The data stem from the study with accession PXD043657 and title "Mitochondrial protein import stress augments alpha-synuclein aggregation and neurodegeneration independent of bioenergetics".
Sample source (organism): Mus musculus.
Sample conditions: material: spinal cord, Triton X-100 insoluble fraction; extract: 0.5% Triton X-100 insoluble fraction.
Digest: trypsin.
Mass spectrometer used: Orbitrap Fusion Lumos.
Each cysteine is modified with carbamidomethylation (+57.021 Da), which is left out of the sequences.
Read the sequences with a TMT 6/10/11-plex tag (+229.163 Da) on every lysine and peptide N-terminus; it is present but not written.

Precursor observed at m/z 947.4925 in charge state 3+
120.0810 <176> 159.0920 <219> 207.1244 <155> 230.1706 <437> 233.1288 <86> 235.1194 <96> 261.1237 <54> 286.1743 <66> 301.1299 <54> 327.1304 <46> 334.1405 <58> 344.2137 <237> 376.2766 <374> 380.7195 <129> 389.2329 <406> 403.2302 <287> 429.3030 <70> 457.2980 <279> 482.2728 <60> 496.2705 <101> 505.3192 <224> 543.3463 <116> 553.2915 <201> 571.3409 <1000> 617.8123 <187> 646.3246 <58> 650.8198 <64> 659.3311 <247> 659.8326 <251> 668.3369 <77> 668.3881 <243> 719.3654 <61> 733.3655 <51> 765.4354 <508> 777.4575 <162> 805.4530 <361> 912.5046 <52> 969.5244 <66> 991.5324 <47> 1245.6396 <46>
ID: NLNPHWNETFLFEGFPYEK
Confidence: 0.99
Lower-ranked matches: none in contention
Theoretical neutral mass: 2839.4375 Da | Mass error: +6.4 ppm | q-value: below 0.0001 | From protein: Synaptotagmin-7 (Syt7, Q9R0N7) | Location: 195-213 | Protein's organism: Mus musculus | Stretches of unproven order: F10-L11, F12-E13, P16-Y17
Assigned peaks: 376.2766 y_1; 505.3192 y_2; 765.4354 y_4; 912.5046 y_5; 969.5244 y_6; 1245.6396 y_8; 344.2137 b_1; 457.2980 b_2; 571.3409 b_3; 668.3881 b_4; 805.4530 b_5; 403.2302 b_5^2; 991.5324 b_6; 496.2705 b_6^2; 553.2915 b_7^2; 617.8123 b_8^2; 668.3369 b_9^2; 659.3311 b_9-18^2; 429.3030 a_2; 543.3463 a_3; 777.4575 a_5; 207.1244 int(PH-28); 233.1288 int(PY-28); 235.1194 int(PH); 261.1237 int(PY); 301.1299 int(WN); 334.1405 int(FEG); 120.0810 imm F; 159.0920 imm W; 230.1706 intact tag; 659.8326 b_9-18^2+i